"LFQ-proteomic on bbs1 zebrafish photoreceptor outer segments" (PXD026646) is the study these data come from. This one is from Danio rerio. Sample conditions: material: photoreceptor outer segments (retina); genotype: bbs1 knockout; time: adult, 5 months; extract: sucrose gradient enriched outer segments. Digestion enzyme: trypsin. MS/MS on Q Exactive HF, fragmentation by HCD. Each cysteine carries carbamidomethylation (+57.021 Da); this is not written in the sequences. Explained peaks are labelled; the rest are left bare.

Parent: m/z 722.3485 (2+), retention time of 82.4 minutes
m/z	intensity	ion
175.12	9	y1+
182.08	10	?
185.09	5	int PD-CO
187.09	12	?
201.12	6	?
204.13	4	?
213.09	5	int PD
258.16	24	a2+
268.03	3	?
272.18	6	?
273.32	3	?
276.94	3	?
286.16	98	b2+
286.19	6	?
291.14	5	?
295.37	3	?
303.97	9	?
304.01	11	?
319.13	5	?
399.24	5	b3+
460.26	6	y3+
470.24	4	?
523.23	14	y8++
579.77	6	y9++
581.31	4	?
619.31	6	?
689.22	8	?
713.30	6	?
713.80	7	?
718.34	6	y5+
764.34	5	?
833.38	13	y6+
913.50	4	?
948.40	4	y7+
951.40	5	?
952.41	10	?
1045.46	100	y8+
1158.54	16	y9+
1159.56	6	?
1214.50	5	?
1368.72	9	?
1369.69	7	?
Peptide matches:
- VWIPDDEEVWR, 0.99
Mods: none
Theoretical neutral mass: 1442.6830 Da
Error: -0.4 ppm
Matched intensity: 64%
Protein match: Unconventional myosin-Va (myo5aa, A0AB32TCA0)
Location: 15-25
Species: Danio rerio
Neutral mass: 1442.682 Da